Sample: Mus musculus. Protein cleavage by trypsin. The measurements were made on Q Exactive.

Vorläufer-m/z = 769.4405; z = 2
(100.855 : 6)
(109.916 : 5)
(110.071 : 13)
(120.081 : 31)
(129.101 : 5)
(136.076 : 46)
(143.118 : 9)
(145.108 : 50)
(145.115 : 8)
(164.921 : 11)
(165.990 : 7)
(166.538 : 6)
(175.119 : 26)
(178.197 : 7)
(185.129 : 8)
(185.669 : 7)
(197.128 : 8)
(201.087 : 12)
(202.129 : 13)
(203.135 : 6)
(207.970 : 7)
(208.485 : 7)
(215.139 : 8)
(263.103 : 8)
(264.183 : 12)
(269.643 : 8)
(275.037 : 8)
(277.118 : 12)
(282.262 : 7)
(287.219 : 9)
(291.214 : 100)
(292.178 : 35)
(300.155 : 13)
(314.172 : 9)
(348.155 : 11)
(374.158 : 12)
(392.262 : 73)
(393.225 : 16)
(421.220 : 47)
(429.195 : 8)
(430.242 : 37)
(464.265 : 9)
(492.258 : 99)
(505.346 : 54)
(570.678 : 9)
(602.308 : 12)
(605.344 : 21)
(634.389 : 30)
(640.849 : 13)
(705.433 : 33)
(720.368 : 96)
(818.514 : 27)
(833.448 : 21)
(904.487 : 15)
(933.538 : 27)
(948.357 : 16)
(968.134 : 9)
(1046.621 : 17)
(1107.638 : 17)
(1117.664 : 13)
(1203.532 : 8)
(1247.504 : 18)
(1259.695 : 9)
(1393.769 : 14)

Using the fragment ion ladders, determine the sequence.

Precursor (2+) at m/z 769.4405: neutral mass 1536.866 Da.

Starting from water plus a proton (19.018), the y series reads from the C-terminus:
y1 291.214: +272.196 = K(+144.10)
y2 392.262: +101.048 = T
y3 505.346: +113.084 = L/I
y4 634.389: +129.043 = E
y5 705.433: +71.044 = A
y6 818.514: +113.081 = L/I
y7 933.538: +115.024 = D
y8 1046.621: +113.083 = L/I
y9 1117.664: +71.043 = A
Intact peptide (MH+) less the final y ion: 420.21 = a gap, perhaps E + F, after taking off the terminal +144.10

The b ions, taken from the N-terminus, build up from a proton (1.007):
b1 292.178: +291.171 = F with the terminal +144.10
b2 421.220: +129.042 = E
b3 492.258: +71.038 = A
b4 605.344: +113.086 = L/I
b5 720.368: +115.024 = D
b6 833.448: +113.080 = L/I
b7 904.487: +71.039 = A

The match is (itraq4)-FEALDLAELTK(itraq4) (calculated mass 1536.864 Da). Caveat: nothing in these steps tells L from I.

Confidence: 0.99
Peaks accounted for: 291.214 y1, 492.258 b3, 720.368 b5, 392.262 y2, 505.346 y3, 145.108 cleaved tag, 421.220 b2, 292.178 b1, 705.433 y5, 120.081 immonium F, 634.389 y4, 933.538 y7, 818.514 y6, 833.448 b6, 605.344 b4, 1046.621 y8, 393.225 a2, 904.487 b7, 1117.664 y9, 300.155 internal ALD, 264.183 a1, 201.087 internal EA, 314.172 internal EAL, 464.265 a3, 429.195 internal EALD, 197.128 internal LT-H2O, 215.139 internal LT, 185.129 internal AL